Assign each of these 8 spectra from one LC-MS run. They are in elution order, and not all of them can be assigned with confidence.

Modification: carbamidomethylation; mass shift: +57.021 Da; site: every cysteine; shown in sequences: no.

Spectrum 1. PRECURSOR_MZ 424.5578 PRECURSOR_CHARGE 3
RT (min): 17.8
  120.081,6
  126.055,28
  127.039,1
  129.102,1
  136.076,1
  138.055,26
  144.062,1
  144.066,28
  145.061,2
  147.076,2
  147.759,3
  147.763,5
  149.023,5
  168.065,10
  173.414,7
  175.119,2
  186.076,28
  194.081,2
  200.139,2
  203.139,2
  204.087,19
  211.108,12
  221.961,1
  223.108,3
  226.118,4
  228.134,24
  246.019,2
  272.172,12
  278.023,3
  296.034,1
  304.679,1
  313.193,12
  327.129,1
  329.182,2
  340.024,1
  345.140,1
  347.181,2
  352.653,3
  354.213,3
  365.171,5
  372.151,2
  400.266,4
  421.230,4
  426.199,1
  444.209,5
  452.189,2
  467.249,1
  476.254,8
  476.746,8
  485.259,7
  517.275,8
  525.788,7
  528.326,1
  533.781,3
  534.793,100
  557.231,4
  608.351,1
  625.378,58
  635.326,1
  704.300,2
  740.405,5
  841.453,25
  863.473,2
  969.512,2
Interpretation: VQT[Glycan:O-HexNAc1]DPQKPR, high, 90%
Chemical formula: C53H90N16O20
Backbone bonds with an ion: 8 of 8
Neutral mass: 1270.652 Da
Labelled peaks: HexNAc fragment oxonium = 138.055, HexNAc fragment oxonium = 144.066, HexNAc-2H2O oxonium = 168.065, y1 = 175.119, HexNAc-H2O oxonium = 186.076, a2 = 200.139, HexNAc oxonium = 204.087, b2-NH3 = 211.108, PQ internal = 226.118, b2 = 228.134, y2 = 272.172, y5-NH3++ = 304.679, y5++ = 313.193, QTD-H2O internal = 327.129, b3 = 329.182, QTD internal = 345.140, PQK internal = 354.213, y3 = 400.266, y7++ = 421.230, b4-H2O = 426.199, b4 = 444.209, y8-H2O++ = 476.254, y8-NH3++ = 476.746, y8++ = 485.259, y4 = 528.326, Y0++ = 534.793, y5-NH3 = 608.351, y5 = 625.378, y6 = 740.405, y7 = 841.453, y8 = 969.512

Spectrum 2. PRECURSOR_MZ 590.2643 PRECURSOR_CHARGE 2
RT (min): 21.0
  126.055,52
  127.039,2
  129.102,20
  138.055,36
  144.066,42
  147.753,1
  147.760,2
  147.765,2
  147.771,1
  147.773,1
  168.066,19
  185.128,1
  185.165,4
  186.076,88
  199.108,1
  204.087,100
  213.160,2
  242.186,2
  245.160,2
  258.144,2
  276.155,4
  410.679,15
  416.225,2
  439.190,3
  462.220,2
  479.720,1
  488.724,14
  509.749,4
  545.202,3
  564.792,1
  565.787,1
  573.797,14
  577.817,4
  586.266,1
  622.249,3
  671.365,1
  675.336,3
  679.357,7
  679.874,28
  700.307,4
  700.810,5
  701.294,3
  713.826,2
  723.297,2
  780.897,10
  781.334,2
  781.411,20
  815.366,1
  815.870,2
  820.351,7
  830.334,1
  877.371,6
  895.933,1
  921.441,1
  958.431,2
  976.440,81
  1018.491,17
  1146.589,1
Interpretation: VGPT[Glycan:O-HexNAc1]CADEK, high, 90%
Chemical formula: C47H78N12O21S
Backbone bonds with an ion: 8 of 8
Neutral mass: 1178.514 Da
Labelled peaks: a2 = 129.102, HexNAc fragment oxonium = 138.055, HexNAc fragment oxonium = 144.066, HexNAc-2H2O oxonium = 168.066, HexNAc-H2O oxonium = 186.076, PT internal = 199.108, HexNAc oxonium = 204.087, y2-H2O = 258.144, y2 = 276.155, y7++ = 410.679, y8++ = 439.190, y4 = 462.220, Y0++ = 488.724, PTCAD internal = 545.202, b6 = 586.266, y5 = 622.249, b7 = 701.294, y6 = 723.297, y7 = 820.351, b8 = 830.334, y8 = 877.371, Y0 = 976.440

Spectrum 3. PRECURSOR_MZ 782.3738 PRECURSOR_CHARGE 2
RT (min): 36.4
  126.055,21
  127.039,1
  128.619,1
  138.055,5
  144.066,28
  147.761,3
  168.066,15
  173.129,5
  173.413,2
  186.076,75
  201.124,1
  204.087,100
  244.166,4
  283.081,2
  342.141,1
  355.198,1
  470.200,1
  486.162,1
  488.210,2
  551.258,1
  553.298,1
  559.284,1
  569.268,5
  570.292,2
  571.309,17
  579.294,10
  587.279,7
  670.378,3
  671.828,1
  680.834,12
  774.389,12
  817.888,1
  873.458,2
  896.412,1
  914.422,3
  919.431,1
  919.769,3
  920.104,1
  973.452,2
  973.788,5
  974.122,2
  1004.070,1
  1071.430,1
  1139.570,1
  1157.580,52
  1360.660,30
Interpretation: unknown
Neutral mass: 1562.733 Da

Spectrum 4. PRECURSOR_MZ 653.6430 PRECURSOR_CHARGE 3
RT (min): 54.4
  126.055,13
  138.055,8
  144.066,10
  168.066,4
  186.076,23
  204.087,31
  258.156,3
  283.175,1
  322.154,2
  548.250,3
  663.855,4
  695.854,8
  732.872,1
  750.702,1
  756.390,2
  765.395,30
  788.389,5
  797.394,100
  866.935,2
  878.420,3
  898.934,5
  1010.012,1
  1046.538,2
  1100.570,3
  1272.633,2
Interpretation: none found
Neutral mass: 1957.907 Da

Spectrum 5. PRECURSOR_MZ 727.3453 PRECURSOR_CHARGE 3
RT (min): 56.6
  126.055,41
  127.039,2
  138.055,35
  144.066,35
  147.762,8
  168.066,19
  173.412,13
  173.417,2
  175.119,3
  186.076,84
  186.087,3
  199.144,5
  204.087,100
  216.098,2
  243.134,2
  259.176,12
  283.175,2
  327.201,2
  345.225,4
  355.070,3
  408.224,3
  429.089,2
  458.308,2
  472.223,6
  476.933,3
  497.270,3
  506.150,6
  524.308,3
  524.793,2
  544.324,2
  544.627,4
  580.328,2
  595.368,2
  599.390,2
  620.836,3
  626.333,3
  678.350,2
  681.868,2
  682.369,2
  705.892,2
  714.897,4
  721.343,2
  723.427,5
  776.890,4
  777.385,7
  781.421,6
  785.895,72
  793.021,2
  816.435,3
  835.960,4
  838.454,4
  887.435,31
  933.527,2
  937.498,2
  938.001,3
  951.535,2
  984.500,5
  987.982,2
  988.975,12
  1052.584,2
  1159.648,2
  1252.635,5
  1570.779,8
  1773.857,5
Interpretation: NTDSTTLDQHLGIR plus O-linked sugar of composition HexNAc3 (+609.238 Da), site not determined, high, 90%
Neutral mass: 2179.014 Da
Labelled peaks: HexNAc fragment oxonium = 138.055, HexNAc fragment oxonium = 144.066, HexNAc-2H2O oxonium = 168.066, y1 = 175.119, HexNAc-H2O oxonium = 186.076, HexNAc oxonium = 204.087, b2 = 216.098, y3 = 345.225, y4 = 458.308, y5 = 595.368, y11++ = 620.836, y12++ = 678.350, y6 = 723.427, Y0++ = 785.895, y7 = 838.454, Y1++ = 887.435, y8-H2O = 933.527, y8 = 951.535, y9 = 1052.584, Y0 = 1570.779, Y1 = 1773.857

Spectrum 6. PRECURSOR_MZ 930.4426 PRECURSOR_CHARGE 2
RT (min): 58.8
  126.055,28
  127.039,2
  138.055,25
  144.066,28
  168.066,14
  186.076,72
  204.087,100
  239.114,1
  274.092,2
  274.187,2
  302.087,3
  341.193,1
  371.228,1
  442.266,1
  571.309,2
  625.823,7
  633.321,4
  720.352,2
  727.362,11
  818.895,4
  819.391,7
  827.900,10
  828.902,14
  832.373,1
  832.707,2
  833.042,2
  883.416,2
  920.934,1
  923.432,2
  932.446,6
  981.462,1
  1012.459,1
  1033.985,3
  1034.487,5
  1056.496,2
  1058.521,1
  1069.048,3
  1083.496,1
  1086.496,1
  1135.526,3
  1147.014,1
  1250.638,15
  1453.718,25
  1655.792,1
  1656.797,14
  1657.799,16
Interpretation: no reliable match
Neutral mass: 1858.871 Da

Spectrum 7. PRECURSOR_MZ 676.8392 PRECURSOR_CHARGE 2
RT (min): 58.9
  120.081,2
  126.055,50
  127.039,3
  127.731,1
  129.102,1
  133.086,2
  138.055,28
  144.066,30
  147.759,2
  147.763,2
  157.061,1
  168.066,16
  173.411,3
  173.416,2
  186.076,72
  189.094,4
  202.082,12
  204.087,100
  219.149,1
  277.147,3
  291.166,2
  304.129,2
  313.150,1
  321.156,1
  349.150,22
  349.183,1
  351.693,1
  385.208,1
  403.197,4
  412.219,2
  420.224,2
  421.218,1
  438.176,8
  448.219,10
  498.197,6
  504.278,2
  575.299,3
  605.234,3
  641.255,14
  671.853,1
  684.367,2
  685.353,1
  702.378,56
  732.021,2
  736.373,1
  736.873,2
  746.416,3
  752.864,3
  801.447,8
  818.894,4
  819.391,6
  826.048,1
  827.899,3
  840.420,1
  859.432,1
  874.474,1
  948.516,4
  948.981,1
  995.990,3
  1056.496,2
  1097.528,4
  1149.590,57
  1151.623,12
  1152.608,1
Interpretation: SNFVPTNVGSK with O-linked sugar of composition HexNAc1 (+203.079 Da); the site is not settled, high, 90%
Neutral mass: 1351.664 Da
Labelled peaks: imm. F = 120.081, y1-H2O = 129.102, HexNAc fragment oxonium = 138.055, HexNAc fragment oxonium = 144.066, HexNAc-2H2O oxonium = 168.066, HexNAc-H2O oxonium = 186.076, b2 = 202.082, HexNAc oxonium = 204.087, y3 = 291.166, PTN internal = 313.150, a3 = 321.156, b3 = 349.150, y7++ = 351.693, VPTN internal = 412.219, a4 = 420.224, b4 = 448.219, y5 = 504.278, Y0++ = 575.299, y7-H2O = 684.367, y7-NH3 = 685.353, y7 = 702.378, y8 = 801.447, b8 = 859.432, y9 = 948.516, Y0 = 1149.590

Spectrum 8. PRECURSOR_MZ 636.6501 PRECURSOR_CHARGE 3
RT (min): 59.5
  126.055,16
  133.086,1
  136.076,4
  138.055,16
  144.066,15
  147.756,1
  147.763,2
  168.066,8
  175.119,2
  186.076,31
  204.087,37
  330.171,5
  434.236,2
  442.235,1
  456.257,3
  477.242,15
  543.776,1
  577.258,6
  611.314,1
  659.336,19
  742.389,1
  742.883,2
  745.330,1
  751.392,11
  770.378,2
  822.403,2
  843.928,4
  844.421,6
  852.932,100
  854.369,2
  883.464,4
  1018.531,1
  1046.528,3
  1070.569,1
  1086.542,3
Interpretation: none found
Neutral mass: 1906.928 Da

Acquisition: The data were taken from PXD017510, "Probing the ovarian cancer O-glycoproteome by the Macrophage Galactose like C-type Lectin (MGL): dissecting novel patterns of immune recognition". Organism(s): Homo sapiens. Cell lysate or neuraminidase-treated conditioned medium digested with trypsin, C18 cleanup, neuraminidase, VVA lectin weak affinity chromatography enrichment of Tn glycopeptides, StageTip desalting; nanoLC Orbitrap Fusion with top-5 HCD and ETD fragmentation. Experimental condition: strain: OVCAR-3; material: secretome (conditioned culture medium); genotype: COSMC knockout (SimpleCell); medium: RPMI 1640 with 10% fetal calf serum; health: ovarian cancer; extract: VVA lectin weak affinity chromatography Tn-glycopeptide enrichment. The protein sample was treated with trypsin for digestion. Spectra were recorded on Orbitrap Fusion using HCD fragmentation.